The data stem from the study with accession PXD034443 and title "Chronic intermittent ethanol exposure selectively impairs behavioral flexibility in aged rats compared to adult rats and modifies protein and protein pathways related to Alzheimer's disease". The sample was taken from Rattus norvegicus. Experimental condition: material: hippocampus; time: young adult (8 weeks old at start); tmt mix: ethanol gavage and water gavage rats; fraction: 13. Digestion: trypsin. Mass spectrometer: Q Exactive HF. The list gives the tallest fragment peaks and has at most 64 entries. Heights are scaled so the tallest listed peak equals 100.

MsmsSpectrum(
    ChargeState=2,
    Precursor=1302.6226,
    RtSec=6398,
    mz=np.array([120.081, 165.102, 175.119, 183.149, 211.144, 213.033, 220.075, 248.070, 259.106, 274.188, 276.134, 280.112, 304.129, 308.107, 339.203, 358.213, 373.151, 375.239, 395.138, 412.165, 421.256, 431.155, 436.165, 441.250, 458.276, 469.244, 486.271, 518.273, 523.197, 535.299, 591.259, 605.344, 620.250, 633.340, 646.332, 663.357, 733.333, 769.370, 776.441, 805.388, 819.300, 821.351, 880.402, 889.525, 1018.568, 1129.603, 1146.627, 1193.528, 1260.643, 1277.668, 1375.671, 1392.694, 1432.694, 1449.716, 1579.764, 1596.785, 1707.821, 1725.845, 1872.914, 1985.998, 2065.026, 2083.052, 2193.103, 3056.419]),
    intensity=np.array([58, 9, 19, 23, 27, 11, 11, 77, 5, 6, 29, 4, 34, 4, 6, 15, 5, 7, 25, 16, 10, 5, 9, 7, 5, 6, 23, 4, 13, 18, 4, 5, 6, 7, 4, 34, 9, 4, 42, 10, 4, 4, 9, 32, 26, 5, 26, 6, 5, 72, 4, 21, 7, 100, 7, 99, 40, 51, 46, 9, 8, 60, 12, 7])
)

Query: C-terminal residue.
Arginine (R).

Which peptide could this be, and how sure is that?
SC[+57.0215]FQPLFQFGDMQEIIQNFVR (confidence 0.99)

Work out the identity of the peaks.
imm F 120.081
y1 175.119
internal PL-CO 183.149
internal PL 211.144
a2 220.075
b2 248.070
y2 274.188
internal FQ 276.134
internal C[+57.0215]F-CO 280.112
internal C[+57.0215]F 308.107
internal QPL 339.203
internal PLF 358.213
b3 395.138
y3 421.256
internal C[+57.0215]FQ 436.165
internal FQPL 486.271
y4-NH3 518.273
b4 523.197
y4 535.299
b5 620.250
internal PLFQF 633.340
y5-NH3 646.332
y5 663.357
b6 733.333
y6 776.441
b7 880.402
y7 889.525
y8 1018.568
y9-NH3 1129.603
y9 1146.627
y10-NH3 1260.643
y10 1277.668
y11-NH3 1375.671
y11 1392.694
y12-NH3 1432.694
y12 1449.716
y13-NH3 1579.764
y13 1596.785
y14-NH3 1707.821
y17-NH3 2065.026

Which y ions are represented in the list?
y1, y2, y3, y4, y5, y6, y7, y8, y9, y10, y11, y12 and y13.

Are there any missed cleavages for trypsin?
Zero missed sites.

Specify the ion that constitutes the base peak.
The annotation at m/z 1449.716 is y12, which stands for the last 12 residues (GDMQEIIQNFVR), charge 1+.